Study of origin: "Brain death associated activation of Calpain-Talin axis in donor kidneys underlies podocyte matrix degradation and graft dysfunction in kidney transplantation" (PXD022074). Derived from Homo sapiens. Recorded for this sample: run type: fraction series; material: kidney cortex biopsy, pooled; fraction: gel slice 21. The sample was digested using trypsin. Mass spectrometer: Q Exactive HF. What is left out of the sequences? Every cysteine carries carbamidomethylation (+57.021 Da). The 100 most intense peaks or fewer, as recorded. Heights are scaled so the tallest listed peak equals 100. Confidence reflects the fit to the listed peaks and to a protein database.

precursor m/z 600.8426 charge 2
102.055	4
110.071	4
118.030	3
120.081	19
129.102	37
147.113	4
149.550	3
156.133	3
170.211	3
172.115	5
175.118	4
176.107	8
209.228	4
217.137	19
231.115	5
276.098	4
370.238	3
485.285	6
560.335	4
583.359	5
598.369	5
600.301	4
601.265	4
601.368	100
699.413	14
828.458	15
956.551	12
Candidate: MIKETLPNVR
P(correct): 99%
Elemental formula: C52H93N15O15S | Theoretical neutral mass: 1199.6696 Da | Backbone bonds with an ion: 6 of 9 | From protein: Protein Dr1 (DR1, Q01658) | Residues: 21-30 | Neutral mass: 1199.671 Da | Order taken from the database: M1-I2, P7-V9
Fragment assignments:
175.118 → y1 +R
485.285 → y4 +PNV
598.369 → y5 +L
699.413 → y6 +T
828.458 → y7 +E
956.551 → y8 +K
217.137 → a2
102.055 → imm E